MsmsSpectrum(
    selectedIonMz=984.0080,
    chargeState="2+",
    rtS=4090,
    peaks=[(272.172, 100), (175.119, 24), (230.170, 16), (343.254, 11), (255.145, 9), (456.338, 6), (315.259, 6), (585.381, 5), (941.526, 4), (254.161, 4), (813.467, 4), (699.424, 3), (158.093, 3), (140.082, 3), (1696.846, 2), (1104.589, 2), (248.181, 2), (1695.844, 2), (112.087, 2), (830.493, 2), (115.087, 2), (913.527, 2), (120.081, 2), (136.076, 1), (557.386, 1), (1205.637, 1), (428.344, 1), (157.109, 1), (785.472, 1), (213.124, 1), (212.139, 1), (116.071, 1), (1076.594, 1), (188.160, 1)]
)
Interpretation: [TMT6plex]-LLENNQYTFEVDPR, probability 0.99
Modified residues: a TMT 6/10/11-plex tag on the N-terminus
Calculated mass: 1965.9999 Da
Mass error: +0.8 ppm
Backbone bonds with an ion: 10 of 13
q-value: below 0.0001
Protein match: Large ribosomal subunit protein uL23 (rplW, Q31L09)
Organism: Synechococcus elongatus
Precursor neutral mass: 1966.001 Da
Peak annotations:
| m/z | ion |
|---|---|
| 112.087 | imm R-NH3 |
| 120.081 | imm F |
| 136.076 | imm Y |
| 157.109 | y1-H2O |
| 158.093 | y1-NH3 |
| 175.119 | y1 |
| 230.170 | tag ion |
| 254.161 | y2-H2O |
| 255.145 | y2-NH3 |
| 272.172 | y2 |
| 315.259 | a1 |
| 343.254 | b1 |
| 428.344 | a2 |
| 456.338 | b2 |
| 557.386 | a3 |
| 585.381 | b3 |
| 699.424 | b4 |
| 785.472 | a5 |
| 813.467 | b5 |
| 913.527 | a6 |
| 941.526 | b6 |
| 1076.594 | a7 |
| 1104.589 | b7 |
| 1205.637 | b8 |
| 1695.844 | b12 |
| 1696.846 | b12 13C |

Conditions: The sample under study is from Synechococcus elongatus PCC 7942 = FACHB-805. Experimental condition: strain: PCC 7942. Proteolysis: trypsin. Mass spectrometer used: Q Exactive HF.